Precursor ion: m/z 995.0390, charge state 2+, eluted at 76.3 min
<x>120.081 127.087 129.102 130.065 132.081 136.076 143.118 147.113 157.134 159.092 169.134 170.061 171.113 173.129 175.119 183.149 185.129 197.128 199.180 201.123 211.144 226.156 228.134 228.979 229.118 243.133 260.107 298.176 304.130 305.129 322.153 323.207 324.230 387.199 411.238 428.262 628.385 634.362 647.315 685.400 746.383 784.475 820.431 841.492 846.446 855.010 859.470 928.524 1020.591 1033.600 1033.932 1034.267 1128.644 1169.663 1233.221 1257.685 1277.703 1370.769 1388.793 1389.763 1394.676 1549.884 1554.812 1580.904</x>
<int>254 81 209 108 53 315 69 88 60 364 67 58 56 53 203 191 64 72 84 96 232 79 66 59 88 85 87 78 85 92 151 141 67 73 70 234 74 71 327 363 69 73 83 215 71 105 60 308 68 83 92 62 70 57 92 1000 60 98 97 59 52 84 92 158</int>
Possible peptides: no peptide assigned

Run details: Sample details: organism: Metallosphaera javensis; material: whole cells; treatment: none (host monoculture). Enzymatic digestion was performed using trypsin. Spectra were acquired by HCD fragmentation; the instrument was Orbitrap Exploris 480.